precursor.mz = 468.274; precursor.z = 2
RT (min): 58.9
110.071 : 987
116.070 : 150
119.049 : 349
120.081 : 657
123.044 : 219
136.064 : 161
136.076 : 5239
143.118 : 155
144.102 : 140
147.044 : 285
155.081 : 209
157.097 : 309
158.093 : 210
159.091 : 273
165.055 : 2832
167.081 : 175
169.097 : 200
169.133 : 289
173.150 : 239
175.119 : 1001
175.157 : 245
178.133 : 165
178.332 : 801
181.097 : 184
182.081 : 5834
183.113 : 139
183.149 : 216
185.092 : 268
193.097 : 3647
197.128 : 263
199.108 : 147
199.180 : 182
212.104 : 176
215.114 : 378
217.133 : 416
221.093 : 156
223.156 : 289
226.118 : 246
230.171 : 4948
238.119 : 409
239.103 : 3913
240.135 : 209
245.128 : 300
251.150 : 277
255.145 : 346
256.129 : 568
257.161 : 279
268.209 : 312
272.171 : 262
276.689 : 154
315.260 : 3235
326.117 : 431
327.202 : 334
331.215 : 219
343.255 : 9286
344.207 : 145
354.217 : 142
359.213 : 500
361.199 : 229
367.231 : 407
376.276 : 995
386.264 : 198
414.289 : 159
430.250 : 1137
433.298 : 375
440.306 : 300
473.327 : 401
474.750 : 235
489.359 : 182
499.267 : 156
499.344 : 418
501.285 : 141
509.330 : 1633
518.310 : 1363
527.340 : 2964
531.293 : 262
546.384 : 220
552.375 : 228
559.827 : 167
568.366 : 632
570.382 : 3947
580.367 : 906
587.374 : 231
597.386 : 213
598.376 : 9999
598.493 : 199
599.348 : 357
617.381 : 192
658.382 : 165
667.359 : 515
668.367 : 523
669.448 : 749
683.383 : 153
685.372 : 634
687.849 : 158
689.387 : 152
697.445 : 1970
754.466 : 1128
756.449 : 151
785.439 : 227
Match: (+229.16)-IPSAVGY
Certainty: 98%
Chemical formula: C41[13C]4H71N8[15N]O12 | Calculated monoisotopic mass: 934.5327 Da | Backbone bonds with an ion: 6 of 6 | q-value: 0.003 | Observed mass: 934.533 Da | Order not fixed by the main ion series: none
Marked peaks:
- imm Y, 136.076
- int(VG), 157.097
- int(PS-H2O), 167.081
- y1+, 182.081
- int(PS), 185.092
- y2-H2O+, 221.093
- whole tag, 230.171
- int(PSA-H2O), 238.119
- y2+, 239.103
- int(PSA), 256.129
- a1+, 315.260
- b1+, 343.255
- b2+, 440.306
- a3+, 499.344
- b3-H2O+, 509.330
- b3+, 527.340
- a4+, 570.382
- b4-H2O+, 580.367
- b4+, 598.376
- a5+, 669.448
- b5+, 697.445
- b6+, 754.466

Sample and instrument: The analysed material came from Homo sapiens. Sample details: material: cultured cells. The proteins underwent trypsin digestion. Instrument and fragmentation method: Orbitrap Fusion Lumos, HCD.